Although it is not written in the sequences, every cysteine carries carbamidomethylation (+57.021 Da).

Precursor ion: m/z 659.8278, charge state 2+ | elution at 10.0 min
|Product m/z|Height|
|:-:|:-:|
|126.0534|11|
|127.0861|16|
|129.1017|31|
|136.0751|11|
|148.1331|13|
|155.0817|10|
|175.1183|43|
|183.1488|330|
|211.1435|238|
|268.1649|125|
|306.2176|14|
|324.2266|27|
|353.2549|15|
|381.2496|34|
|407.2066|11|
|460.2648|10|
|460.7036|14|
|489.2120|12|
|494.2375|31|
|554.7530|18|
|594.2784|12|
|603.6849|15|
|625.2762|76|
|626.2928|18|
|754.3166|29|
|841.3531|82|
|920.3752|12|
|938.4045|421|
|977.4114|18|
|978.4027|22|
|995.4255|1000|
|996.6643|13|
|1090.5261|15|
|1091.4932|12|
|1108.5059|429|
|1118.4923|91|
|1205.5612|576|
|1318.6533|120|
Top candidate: IPLGPSEMSTMR (confident, 99%)
Modifications: none | Calculated mass: 1317.6421 Da | Cleavages seen: 10 of 11 | Observed mass: 1317.641 Da | Residues whose order the peaks leave open: T10-M11
Ion assignments: internal GP-CO (127.0861); internal GP (155.0817); y1 (175.1183); a2 (183.1488); b2 (211.1435); internal PLG (268.1649); b3-H2O (306.2176); b3 (324.2266); a4 (353.2549); b4 (381.2496); y3 (407.2066); y8-H2O^2 (460.7036); y9-H2O^2 (489.2120); y4 (494.2375); y10^2 (554.7530); y11-H2O^2 (594.2784); y5 (625.2762); y6 (754.3166); y7 (841.3531); y8 (938.4045); y9-H2O (977.4114); y9-NH3 (978.4027); y9 (995.4255); y10-NH3 (1091.4932); y10 (1108.5059); y11 (1205.5612); prec (1318.6533)

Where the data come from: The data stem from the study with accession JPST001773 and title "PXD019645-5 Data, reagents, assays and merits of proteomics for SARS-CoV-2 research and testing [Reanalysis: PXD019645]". The proteins were cleaved with trypsin. The instrument was Orbitrap Fusion Lumos.